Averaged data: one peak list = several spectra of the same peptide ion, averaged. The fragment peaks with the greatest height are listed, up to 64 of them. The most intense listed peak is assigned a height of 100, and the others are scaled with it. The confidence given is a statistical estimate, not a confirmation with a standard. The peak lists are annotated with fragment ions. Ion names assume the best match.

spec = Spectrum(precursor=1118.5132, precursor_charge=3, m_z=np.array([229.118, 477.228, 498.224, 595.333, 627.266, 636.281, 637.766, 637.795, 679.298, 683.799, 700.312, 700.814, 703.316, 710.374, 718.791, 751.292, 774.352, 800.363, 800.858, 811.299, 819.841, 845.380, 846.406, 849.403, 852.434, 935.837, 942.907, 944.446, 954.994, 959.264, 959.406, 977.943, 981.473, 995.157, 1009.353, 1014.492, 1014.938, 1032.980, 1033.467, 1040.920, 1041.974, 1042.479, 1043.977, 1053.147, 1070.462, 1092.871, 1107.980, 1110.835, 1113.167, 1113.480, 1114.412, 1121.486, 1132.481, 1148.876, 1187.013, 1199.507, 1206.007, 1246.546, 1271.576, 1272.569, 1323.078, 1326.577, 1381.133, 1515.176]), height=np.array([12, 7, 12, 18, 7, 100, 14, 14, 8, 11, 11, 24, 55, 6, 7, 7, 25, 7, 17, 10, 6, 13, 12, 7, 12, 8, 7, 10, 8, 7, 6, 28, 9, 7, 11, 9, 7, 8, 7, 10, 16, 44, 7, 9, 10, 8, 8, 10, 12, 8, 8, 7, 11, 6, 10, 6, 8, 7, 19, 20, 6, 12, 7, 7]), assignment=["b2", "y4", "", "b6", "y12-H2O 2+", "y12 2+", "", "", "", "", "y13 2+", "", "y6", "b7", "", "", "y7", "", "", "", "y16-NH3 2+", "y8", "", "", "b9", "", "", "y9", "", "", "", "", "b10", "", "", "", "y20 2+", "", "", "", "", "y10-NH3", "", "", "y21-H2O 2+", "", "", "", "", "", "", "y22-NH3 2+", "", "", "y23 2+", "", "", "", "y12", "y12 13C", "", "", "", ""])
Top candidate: EVVPAVDAAENTEQSTGGQAQPN(deam)DVAAPESENK, 0.90
Intensity explained: 49%
Order not fixed by the main ion series: E1-V2, V3-V6, N11-E13, Q14-A20, P22-D24, P28-E29, S30-K33

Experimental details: The specimen is from Zea mays. Fragmentation used: CID.